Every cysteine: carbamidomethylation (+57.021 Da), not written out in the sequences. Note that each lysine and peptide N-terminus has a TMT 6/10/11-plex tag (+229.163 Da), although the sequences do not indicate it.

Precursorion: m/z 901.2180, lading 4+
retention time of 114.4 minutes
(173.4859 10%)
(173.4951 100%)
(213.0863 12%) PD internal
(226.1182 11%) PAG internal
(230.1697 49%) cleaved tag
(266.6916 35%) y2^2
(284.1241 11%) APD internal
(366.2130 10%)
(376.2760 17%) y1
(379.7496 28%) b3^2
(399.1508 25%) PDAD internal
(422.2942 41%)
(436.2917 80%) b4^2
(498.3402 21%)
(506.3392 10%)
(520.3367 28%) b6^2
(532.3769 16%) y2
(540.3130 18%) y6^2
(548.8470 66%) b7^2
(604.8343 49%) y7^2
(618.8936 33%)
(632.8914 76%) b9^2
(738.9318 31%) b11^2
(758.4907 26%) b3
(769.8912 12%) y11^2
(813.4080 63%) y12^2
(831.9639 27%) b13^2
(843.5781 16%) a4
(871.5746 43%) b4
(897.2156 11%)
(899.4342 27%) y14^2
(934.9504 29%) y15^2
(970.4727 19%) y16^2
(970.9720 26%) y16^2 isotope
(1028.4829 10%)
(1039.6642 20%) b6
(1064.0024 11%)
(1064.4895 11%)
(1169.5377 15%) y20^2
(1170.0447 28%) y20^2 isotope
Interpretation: GNKIPAGPAPDADAAGDSGASDEWVFDRK
Estimated confidence: confident, 99%
Molecular formula: C149[13C]12H248N39[15N]3O51
Precursor error: +0.3 ppm
Matched intensity: 77%
Cleavages seen: 15 of 28
Order taken from the database: G1-K3, P5-A6, P8-A9, P10-D11, A12-D13, G16-D17, G19-D22, W24-D27

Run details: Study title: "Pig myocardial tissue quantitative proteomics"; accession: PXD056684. Origin (species): Sus scrofa domesticus. The sample: strain: Large White; material: myocardial tissue. Protein digestion was performed with trypsin. Fragmentation: HCD; instrument: Orbitrap Fusion.